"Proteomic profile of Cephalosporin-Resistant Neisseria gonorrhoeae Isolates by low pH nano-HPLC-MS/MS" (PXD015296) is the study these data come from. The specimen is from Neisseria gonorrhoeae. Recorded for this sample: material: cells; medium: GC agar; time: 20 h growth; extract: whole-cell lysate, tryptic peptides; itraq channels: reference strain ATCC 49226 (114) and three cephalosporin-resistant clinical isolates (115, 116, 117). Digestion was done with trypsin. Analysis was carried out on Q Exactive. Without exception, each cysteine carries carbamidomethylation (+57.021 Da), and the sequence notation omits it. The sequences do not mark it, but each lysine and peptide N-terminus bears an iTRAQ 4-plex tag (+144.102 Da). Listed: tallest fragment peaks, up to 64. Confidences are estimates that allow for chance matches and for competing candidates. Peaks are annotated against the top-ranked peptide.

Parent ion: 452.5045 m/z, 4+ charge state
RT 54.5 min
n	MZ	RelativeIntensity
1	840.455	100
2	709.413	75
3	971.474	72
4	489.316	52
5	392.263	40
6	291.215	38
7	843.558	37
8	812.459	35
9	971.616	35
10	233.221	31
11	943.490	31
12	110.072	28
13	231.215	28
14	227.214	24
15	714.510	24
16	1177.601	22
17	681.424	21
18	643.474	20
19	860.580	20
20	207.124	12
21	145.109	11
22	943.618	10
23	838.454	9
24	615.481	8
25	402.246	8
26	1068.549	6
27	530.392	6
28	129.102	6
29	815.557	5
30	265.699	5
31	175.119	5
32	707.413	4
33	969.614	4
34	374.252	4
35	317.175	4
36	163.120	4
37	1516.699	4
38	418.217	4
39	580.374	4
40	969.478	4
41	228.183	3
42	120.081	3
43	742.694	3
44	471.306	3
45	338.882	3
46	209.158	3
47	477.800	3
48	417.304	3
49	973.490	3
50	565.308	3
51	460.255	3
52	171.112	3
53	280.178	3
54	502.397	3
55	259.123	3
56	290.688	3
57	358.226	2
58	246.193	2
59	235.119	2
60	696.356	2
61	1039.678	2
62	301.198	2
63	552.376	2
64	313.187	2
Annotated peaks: 110.072 imm H | 145.109 intact tag | 207.124 PH-CO internal | 235.119 PH internal | 280.178 a1 | 290.688 b2^2 | 291.215 y1 | 374.252 y2-H2O | 392.263 y2 | 402.246 KE internal | 471.306 y3-H2O | 489.316 y3 | 552.376 a2 | 580.374 b2 | 681.424 a3 | 709.413 b3 | 812.459 a4 | 840.455 b4 | 1068.549 b6
Proposed sequence: YKEMMPHIPTK
Est. probability: 99%
Other candidates: none in contention
Modified residues: only the fixed ones
Calculated monoisotopic mass: 1805.9898 Da
Backbone bonds with an ion: 7 of 10
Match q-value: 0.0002
Protein: Lipoyl synthase (lipA, Q5F8I0)
Protein positions: 219-229
Organism: Neisseria gonorrhoeae
Residues the ladder does not order: Y1-K2, M5-P6, H7-I8